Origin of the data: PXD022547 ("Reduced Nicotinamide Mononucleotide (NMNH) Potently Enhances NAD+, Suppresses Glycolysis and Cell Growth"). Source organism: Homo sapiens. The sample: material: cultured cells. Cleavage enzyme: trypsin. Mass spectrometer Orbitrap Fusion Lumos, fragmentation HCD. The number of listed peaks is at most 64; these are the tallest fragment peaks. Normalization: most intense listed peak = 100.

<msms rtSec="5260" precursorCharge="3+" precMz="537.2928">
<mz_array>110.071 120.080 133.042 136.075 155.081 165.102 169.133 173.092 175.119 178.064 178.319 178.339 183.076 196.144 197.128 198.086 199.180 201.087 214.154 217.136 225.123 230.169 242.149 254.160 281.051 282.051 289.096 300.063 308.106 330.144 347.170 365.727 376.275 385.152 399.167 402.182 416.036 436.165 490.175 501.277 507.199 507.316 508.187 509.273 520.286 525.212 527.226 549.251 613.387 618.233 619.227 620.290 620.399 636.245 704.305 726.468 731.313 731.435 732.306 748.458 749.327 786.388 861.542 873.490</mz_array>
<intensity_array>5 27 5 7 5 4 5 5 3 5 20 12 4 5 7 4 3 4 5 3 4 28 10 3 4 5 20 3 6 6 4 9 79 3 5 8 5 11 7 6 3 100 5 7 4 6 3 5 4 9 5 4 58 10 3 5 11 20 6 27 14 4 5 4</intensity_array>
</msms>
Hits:
  EAFC(cam)QLLQLMK(tmt), very strong, 99%
Elemental formula: C69[13C]4H121N16[15N]O19S2
Calculated mass: 1608.8571 Da
Precursor error: -0.3 ppm
Source protein: Phosphatidylinositol 3,4,5-trisphosphate 5-phosphatase 2 (INPPL1, O15357)
Protein positions: 402-412
Taxon: Homo sapiens
Residues the ladder does not order: E1-A2, F3-C4
Interpreted peaks: 120.080 -> Imm-F | 133.042 -> Imm-C(cam) | 173.092 -> a(2) | 183.076 -> b(2)-H2O | 201.087 -> b(2) | 214.154 -> internal-QL-CO | 230.169 -> tag ion | 242.149 -> internal-QL | 254.160 -> y(2)(2+) | 289.096 -> internal-C(cam)Q | 308.106 -> internal-FC(cam) | 330.144 -> b(3)-H2O | 376.275 -> y(1) | 402.182 -> internal-C(cam)QL | 436.165 -> internal-FC(cam)Q | 490.175 -> b(4)-H2O | 507.199 -> internal-AFC(cam)Q | 507.316 -> y(2) | 508.187 -> b(4) | 549.251 -> internal-FC(cam)QL | 618.233 -> b(5)-H2O | 620.399 -> y(3) | 636.245 -> b(5) | 731.313 -> b(6)-H2O | 731.435 -> y(4)-NH3 | 732.306 -> b(6)-NH3 | 748.458 -> y(4) | 749.327 -> b(6) | 861.542 -> y(5)